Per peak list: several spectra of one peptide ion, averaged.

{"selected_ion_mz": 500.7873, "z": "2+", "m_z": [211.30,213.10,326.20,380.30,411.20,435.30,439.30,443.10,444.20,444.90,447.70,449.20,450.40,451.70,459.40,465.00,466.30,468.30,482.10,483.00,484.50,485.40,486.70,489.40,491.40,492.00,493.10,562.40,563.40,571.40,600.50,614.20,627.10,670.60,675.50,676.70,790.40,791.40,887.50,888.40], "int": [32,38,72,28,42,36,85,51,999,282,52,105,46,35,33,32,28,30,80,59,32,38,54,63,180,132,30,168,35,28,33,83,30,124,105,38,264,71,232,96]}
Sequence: IPDILSSAGK
Estimated probability: 99%
Alternative assignments: nothing close
Formula: C44H77N11O15 | Intensity explained: 61% | Protein: Mediator of RNA polymerase II transcription subunit 11 (med11, Q9P6Q0) | Protein positions: 31-40 | Taxon: Schizosaccharomyces pombe
Peak assignments: {"b2+": 211.30, "b3+": 326.20, "a4+": 411.20, "b4+": 439.30, "y9++": 444.20, "y5+": 449.20, "p-H2O++": 492.00, "y6+": 562.40, "y6+ iso1": 563.40, "y7+": 675.50, "y8+": 790.40, "y8+ iso1": 791.40, "y9+": 887.50, "y9+ iso1": 888.40}

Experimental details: Material from Schizosaccharomyces pombe was analysed. Dissociation method: CID. Expect fragment mass errors of up to 0.5 m/z.